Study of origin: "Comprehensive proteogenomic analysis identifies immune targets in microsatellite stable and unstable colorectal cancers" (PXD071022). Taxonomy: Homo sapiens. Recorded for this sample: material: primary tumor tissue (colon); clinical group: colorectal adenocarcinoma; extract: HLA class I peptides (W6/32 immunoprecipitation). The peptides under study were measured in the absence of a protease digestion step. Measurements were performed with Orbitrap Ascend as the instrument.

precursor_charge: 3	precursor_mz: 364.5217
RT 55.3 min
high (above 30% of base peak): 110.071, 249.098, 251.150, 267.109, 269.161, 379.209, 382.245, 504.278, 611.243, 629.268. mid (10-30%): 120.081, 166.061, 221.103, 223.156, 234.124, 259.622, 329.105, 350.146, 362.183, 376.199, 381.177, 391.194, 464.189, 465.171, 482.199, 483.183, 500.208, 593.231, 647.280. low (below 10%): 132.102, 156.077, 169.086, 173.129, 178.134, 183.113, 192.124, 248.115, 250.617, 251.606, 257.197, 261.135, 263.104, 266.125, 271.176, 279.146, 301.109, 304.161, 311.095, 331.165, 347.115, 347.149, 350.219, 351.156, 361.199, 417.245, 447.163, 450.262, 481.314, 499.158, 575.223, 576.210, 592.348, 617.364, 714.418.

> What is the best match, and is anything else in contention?
EHTDQVLHL, 0.99

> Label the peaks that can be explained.
251.15 y2-H2O | 269.16 y2 | 249.10 b2-H2O | 382.25 y3 | 611.24 b5 | 110.07 immonium H | 267.11 b2 | 465.17 b4-H2O | 482.20 int HTDQ | 350.15 b3-H2O | 593.23 b5-H2O | 483.18 b4 | 481.31 y4 | 350.22 int VLH | 347.15 b6-NH3 2+ | 592.35 y5-NH3 | 132.10 y1